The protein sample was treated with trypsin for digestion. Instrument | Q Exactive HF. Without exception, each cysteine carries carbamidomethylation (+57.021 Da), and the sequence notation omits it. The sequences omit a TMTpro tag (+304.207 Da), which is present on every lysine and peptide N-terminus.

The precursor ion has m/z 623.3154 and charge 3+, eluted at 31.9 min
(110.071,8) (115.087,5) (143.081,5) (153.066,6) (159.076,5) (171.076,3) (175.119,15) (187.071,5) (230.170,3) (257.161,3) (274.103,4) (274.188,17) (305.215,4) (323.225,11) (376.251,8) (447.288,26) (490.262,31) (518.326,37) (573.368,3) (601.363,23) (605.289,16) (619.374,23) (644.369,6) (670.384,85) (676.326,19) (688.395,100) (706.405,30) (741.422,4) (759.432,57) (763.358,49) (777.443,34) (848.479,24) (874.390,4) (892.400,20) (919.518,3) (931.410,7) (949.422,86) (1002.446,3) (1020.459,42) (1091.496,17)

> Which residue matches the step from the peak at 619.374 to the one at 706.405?
The peaks are 87.031 apart, matching serine (S) with residue mass 87.032.

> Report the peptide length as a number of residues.
Number of residues: 17.

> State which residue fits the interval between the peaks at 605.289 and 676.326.
It works out to 71.037, which fits alanine (A) (residue mass 71.037).

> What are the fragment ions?
y1+ +R = 175.119; y2+ +V = 274.188; y4+ +SE = 490.262; y5+ +D = 605.289; y6+ +A = 676.326; y7+ +S = 763.358; y8+ +E = 892.400; y9+ +G = 949.422; y10+ +A = 1020.459; y11+ +A = 1091.496; b1+ +A = 376.251; b2+ +A = 447.288; b3+ +A = 518.326; b4+ +T = 619.374; b5+ +S = 706.405; b6+ +A = 777.443; b7+ +A = 848.479; b8+ +A = 919.518; y2-NH3+ = 257.161; y8-H2O+ = 874.390; y9-H2O+ = 931.410; y10-H2O+ = 1002.446; b4-H2O+ = 601.363; b5-H2O+ = 688.395; b6-H2O+ = 759.432; internal AA-CO = 115.087; internal AA = 143.081; internal SA = 159.076; internal GE = 187.071; internal GES = 274.103; tag ion = 305.215

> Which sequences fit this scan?
AAATSAAAGESADSEVR
Estimated probability: 99%

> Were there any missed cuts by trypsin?
Count: 0.

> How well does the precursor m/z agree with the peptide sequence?
By calculation the m/z is 623.3154, which means an error of 0.0 ppm.

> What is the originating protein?
Pantothenate kinase 2 (Pank2, F1LT70), residues 29 to 45.